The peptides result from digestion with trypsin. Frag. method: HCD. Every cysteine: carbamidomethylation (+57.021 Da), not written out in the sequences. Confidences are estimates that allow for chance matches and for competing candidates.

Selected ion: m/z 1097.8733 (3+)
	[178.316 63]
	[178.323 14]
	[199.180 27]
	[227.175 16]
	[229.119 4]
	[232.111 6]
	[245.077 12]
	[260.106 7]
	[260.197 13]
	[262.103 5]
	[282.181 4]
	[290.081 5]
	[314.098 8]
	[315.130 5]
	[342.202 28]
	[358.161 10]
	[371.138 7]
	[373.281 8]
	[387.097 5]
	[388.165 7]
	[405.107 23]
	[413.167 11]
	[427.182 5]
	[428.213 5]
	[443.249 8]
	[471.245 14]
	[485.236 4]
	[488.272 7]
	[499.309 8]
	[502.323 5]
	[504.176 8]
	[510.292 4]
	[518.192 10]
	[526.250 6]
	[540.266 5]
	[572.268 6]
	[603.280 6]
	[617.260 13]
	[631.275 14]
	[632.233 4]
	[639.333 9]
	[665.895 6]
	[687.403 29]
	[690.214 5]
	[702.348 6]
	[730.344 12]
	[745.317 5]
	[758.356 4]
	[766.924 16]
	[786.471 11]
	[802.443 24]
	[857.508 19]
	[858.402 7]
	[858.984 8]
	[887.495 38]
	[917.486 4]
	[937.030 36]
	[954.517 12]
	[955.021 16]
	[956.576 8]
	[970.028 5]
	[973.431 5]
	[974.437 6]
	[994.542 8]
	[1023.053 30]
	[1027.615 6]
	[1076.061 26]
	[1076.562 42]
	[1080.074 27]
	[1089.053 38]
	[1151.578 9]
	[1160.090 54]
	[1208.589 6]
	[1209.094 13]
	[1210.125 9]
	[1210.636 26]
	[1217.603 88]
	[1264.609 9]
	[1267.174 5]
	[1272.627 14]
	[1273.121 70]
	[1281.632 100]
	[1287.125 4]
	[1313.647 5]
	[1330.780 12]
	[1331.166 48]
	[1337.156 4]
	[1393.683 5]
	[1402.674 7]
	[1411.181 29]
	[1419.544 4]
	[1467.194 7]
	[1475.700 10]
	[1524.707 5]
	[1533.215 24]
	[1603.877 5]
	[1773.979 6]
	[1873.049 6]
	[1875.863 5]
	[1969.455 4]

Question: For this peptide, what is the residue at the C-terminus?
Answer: K = lysine.

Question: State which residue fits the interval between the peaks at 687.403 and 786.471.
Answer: Observed 99.068, residue mass 99.068, matched to valine (V).

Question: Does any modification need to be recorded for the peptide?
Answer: No, none.

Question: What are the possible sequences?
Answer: LLDECVQDCNGDVGLASDRFAVAVGQEILK
Posterior probability: 0.99
Lower-ranked matches: nothing close

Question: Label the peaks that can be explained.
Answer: {"199.180": "a2", "227.175": "b2", "229.119": "internal LD", "232.111": "internal CV-CO", "245.077": "internal DE", "260.106": "internal CV", "260.197": "y2", "290.081": "internal EC", "315.130": "internal GQE", "342.202": "b3", "358.161": "internal LDE", "373.281": "y3", "387.097": "internal DEC-H2O", "388.165": "internal CVQ", "405.107": "internal DEC", "428.213": "internal GQEI", "443.249": "a4", "471.245": "b4", "502.323": "y4", "504.176": "internal DECV", "518.192": "internal LDEC", "603.280": "a5", "631.275": "b5", "665.895": "y12(2+)", "687.403": "y6", "702.348": "a6", "730.344": "b6", "766.924": "y14(2+)", "786.471": "y7", "802.443": "y15(2+)", "857.508": "y8", "858.402": "b7", "858.984": "y16(2+)", "887.495": "y17(2+)", "937.030": "y18(2+)", "956.576": "y9", "973.431": "b8", "974.437": "b8 M+1", "994.542": "y19(2+)", "1023.053": "y20(2+)", "1027.615": "y10", "1080.074": "y21(2+)", "1151.578": "y22-NH3(2+)", "1160.090": "y22(2+)", "1208.589": "y23-H2O(2+)", "1209.094": "y23-NH3(2+)", "1217.603": "y23(2+)", "1272.627": "y24-H2O(2+)", "1273.121": "y24-NH3(2+)", "1281.632": "y24(2+)", "1330.780": "y12", "1331.166": "y25(2+)", "1402.674": "y26-NH3(2+)", "1411.181": "y26(2+)", "1419.544": "b12", "1467.194": "y27-NH3(2+)", "1475.700": "y27(2+)", "1524.707": "y28-NH3(2+)", "1533.215": "y28(2+)", "1603.877": "y15", "1773.979": "y17", "1873.049": "y18"}

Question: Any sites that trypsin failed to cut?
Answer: 1 altogether: after R19.